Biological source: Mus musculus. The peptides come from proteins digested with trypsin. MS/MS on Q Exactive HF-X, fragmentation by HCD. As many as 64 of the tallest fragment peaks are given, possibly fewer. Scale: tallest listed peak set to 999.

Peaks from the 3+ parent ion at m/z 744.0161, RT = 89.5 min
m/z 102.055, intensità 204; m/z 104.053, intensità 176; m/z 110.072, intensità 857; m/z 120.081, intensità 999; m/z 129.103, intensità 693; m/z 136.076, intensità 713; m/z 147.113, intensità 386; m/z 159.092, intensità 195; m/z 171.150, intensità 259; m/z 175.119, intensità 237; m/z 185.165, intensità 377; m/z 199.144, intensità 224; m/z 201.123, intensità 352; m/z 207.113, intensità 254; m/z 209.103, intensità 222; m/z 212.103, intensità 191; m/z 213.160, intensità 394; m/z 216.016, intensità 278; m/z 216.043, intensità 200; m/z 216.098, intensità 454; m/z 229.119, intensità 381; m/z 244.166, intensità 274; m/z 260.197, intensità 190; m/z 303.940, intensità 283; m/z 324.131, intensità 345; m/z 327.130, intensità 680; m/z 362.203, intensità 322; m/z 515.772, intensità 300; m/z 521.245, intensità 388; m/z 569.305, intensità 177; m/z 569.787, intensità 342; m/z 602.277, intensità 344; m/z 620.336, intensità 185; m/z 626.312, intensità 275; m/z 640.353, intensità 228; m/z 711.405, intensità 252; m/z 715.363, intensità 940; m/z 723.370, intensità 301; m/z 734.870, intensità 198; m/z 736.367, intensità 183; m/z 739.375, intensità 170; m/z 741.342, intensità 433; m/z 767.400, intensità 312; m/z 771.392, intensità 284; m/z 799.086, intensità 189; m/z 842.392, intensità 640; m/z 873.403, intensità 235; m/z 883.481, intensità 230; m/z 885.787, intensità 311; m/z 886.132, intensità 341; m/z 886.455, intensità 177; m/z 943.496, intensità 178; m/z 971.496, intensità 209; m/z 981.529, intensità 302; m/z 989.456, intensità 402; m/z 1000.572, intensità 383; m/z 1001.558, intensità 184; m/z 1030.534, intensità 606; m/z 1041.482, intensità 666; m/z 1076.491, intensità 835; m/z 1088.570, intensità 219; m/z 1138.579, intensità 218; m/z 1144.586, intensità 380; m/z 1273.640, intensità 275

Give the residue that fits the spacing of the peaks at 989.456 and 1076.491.
The separation is 87.035, consistent with serine (S) at residue mass 87.032.

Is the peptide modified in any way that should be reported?
No, nothing to report.

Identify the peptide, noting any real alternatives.
VMSHFLPNDLSFTDTYSQK
ID confidence: good
Runners-up: none

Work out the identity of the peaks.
{"120.08": "Imm-F", "715.36": "b6+", "110.07": "Imm-H", "1076.49": "y9+", "136.08": "Imm-Y", "129.10": "y1-H2O+", "327.13": "internal PND", "1041.48": "b9+", "842.39": "y7+", "741.34": "y6+", "989.46": "y8+", "521.25": "b9++", "147.11": "y1+", "602.28": "b5+", "362.20": "y3+", "626.31": "y5+", "104.05": "Imm-M"}